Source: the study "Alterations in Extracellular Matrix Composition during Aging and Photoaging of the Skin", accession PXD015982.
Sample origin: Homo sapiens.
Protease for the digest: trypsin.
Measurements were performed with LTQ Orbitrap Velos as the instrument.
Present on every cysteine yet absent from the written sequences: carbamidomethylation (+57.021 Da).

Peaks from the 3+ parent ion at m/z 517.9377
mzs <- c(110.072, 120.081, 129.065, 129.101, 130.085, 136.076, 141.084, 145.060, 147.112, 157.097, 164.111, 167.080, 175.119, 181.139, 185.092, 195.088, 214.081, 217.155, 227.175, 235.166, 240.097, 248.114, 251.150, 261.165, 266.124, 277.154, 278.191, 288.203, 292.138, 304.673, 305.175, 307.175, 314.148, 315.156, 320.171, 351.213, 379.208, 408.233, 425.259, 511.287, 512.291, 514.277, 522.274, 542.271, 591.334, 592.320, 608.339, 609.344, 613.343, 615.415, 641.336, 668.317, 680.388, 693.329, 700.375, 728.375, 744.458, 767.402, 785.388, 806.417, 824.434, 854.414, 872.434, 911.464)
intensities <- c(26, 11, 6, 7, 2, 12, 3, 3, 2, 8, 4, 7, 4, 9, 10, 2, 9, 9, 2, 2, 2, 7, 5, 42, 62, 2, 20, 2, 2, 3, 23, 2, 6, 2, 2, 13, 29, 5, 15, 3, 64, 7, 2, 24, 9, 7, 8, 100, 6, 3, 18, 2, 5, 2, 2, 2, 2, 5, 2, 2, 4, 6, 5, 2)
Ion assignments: H immonium (110.072), F immonium (120.081), y1-H2O (129.101), y1-NH3 (130.085), Y immonium (136.076), y1 (147.112), b2-H2O (248.114), b2 (266.124), b5^2+ (315.156), a3 (351.213), b3 (379.208), a4 (514.277), b4 (542.271), a6 (700.375), b6 (728.375), y7-H2O (806.417), y7 (824.434)
First choice: QHLYSVFDRATSK
Reliability: probable, 90%
Chemical formula: C69H106N20O21
Monoisotopic mass: 1550.7841 Da
Precursor mass error: +4.6 ppm
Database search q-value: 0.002
Species: Homo sapiens
Observed mass: 1550.791 Da